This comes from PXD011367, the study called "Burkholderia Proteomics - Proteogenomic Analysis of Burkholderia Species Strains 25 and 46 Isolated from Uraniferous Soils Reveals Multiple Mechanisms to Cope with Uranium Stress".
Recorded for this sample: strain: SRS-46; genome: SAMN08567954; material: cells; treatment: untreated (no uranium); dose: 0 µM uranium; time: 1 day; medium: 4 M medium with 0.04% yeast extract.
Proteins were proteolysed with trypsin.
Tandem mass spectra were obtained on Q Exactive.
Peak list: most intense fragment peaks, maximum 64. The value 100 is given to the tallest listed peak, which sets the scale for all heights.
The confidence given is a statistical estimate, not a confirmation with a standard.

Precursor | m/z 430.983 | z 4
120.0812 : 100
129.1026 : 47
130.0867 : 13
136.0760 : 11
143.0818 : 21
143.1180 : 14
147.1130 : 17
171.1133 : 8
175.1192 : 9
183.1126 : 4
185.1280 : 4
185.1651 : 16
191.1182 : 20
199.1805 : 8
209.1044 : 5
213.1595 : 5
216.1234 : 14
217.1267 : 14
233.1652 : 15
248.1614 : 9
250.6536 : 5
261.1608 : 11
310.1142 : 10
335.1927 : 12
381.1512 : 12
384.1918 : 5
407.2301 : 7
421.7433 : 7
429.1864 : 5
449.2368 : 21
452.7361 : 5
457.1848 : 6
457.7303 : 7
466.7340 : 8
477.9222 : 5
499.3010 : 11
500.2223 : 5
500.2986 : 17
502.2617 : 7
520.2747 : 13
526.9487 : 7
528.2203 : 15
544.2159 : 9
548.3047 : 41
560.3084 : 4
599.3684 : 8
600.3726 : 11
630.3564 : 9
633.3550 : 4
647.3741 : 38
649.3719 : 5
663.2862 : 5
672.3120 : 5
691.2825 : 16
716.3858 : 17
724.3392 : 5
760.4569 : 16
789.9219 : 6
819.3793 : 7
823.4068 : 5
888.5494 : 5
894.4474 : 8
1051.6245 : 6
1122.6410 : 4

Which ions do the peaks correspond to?
147.1130 (y1), 248.1614 (y2), 335.1927 (y3), 449.2368 (y4), 548.3047 (y5), 647.3741 (y6), 760.4569 (y7), 888.5494 (y8), 1051.6245 (y9), 630.3564 (y11 2+), 716.3858 (y13 2+), 477.9222 (y13 3+), 789.9219 (y14 2+), 526.9487 (y14 3+), 143.0818 (b2), 129.1026 (y1-H2O), 130.0867 (y1-NH3), 185.1651 (int(LV-CO)), 209.1044 (int(HA)), 213.1595 (int(LV)), 310.1142 (int(GDH)), 381.1512 (int(GDHA)), 457.1848 (int(FGDH)), 120.0812 (imm F), 136.0760 (imm Y)

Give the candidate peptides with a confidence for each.
1) AAFGDHAYKLVVNSTK	0.99

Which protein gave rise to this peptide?
3-oxoacyl-[acyl-carrier-protein] synthase 2 (WJ96_16240, A0AAW3MMZ2, Burkholderia ubonensis), residues 319 to 334 (shared; other genes: 5).